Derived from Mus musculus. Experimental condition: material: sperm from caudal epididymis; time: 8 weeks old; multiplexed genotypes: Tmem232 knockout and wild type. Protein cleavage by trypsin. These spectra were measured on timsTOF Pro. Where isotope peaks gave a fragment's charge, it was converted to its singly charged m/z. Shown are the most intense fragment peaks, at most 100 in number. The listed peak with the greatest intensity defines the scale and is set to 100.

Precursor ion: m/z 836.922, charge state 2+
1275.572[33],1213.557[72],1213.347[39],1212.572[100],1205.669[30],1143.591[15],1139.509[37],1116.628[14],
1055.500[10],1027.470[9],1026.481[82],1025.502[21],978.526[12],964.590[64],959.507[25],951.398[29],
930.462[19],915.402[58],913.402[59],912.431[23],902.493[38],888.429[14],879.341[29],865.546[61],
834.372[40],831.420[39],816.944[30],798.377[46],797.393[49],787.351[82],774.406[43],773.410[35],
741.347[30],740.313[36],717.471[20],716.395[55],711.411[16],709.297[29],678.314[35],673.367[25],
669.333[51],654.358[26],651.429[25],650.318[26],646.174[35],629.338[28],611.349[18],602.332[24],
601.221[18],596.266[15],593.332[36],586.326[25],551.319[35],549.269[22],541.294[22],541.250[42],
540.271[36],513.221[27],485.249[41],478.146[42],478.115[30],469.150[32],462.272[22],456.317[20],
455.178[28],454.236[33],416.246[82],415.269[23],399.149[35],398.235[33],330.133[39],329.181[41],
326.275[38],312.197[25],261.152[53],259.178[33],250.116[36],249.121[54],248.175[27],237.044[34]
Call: TFLVWIN(deam)EEDHLR
Certainty: 0.99
Also possible: n/a
Modifications: deamidation on N7
Formula: C77H113N19O23
Monoisotopic mass: 1671.8257 Da
Share of listed intensity explained: 16%
Bond coverage: 6 of 12
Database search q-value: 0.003
Protein: Creatine kinase B-type (Ckb, Q04447)
Position in protein: 224-236
Protein's organism: Mus musculus
Precursor neutral mass: 1671.829 Da
Marked peaks: y5 669.333, y6 +E 798.377, y7 +N(deam) 913.402, y8 +I 1026.481, y9 +W 1212.572, b2 +TF 249.121, b5-H2O 629.338, b12-NH3(2+) 741.347